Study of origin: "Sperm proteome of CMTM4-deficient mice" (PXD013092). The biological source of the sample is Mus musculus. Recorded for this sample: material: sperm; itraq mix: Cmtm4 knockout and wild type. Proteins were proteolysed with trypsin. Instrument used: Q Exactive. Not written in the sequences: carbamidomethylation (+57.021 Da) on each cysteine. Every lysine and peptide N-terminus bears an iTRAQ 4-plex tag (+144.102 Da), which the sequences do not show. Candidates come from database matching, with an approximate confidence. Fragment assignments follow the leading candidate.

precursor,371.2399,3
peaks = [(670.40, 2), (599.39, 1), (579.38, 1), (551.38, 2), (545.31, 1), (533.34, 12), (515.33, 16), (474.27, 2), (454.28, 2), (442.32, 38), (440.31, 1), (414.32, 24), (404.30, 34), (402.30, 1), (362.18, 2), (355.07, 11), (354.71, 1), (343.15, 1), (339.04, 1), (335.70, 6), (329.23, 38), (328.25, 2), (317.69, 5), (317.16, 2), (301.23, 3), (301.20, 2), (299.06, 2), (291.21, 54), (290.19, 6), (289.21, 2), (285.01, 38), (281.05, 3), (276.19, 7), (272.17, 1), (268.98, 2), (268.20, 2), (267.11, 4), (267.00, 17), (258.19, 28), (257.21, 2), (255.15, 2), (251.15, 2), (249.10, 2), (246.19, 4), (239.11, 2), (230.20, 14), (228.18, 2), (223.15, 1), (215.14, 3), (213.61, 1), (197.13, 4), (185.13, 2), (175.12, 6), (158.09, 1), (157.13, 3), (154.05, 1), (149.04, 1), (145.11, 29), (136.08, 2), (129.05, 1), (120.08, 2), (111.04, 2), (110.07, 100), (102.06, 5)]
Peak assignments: 291.21 = y1 +K, 404.30 = y2 +L, 533.34 = y3 +E, 670.40 = y4 +H, 335.70 = y4^2, 258.19 = b1 +L, 329.23 = b2 +A, 442.32 = b3 +L, 579.38 = b4 +H, 290.19 = b4^2, 354.71 = b5^2 +E, 515.33 = y3-H2O, 230.20 = a1, 301.23 = a2, 414.32 = a3, 551.38 = a4, 157.13 = internal AL-CO, 185.13 = internal AL, 223.15 = internal LH-CO, 239.11 = internal HE-CO, 249.10 = internal HE-H2O, 251.15 = internal LH, 267.11 = internal HE, 102.06 = imm E, 110.07 = imm H, 145.11 = intact tag
Interpretation: LALHELK (0.99)
Molecular formula: C46[13C]6H90N12[15N]2O12
Calculated monoisotopic mass: 1110.7005 Da
Explained intensity: 75%
Cleavages seen: 6 of 6
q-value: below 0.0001
Taxon: Mus musculus
Measured neutral mass: 1110.698 Da
Residues whose order the peaks leave open: none